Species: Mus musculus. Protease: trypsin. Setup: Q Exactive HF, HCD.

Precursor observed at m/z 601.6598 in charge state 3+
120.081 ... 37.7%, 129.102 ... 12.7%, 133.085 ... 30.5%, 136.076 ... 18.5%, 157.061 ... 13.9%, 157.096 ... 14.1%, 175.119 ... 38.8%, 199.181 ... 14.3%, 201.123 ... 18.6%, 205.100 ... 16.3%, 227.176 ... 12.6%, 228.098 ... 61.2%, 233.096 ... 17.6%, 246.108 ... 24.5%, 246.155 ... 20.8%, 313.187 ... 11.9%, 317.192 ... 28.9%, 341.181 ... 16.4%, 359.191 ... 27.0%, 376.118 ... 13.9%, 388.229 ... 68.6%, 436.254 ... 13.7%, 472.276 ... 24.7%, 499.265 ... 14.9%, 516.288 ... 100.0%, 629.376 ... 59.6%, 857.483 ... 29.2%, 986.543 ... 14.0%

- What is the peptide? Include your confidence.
  1. SSALLLTMEDLLQAAAR (very strong)

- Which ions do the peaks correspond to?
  {"516.29": "y(5)", "388.23": "y(4)", "228.10": "b(3)-H2O", "629.38": "y(6)", "175.12": "y(1)", "857.48": "y(8)", "317.19": "y(3)", "359.19": "b(4)", "472.28": "b(5)", "246.11": "b(3)", "246.16": "y(2)", "233.10": "int(TM)", "341.18": "b(4)-H2O", "205.10": "int(TM-CO)", "499.27": "y(5)-NH3", "199.18": "int(LL-CO)", "157.06": "b(2)-H2O", "376.12": "int(MED)", "227.18": "int(LL)", "313.19": "int(LQA)"}

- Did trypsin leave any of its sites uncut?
  Zero missed sites.

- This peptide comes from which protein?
  Peroxisomal ATPase PEX6 (Pex6, Q99LC9), residues 942 to 958.

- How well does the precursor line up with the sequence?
  The deviation from the calculated m/z of 601.6609 is -1.8 ppm.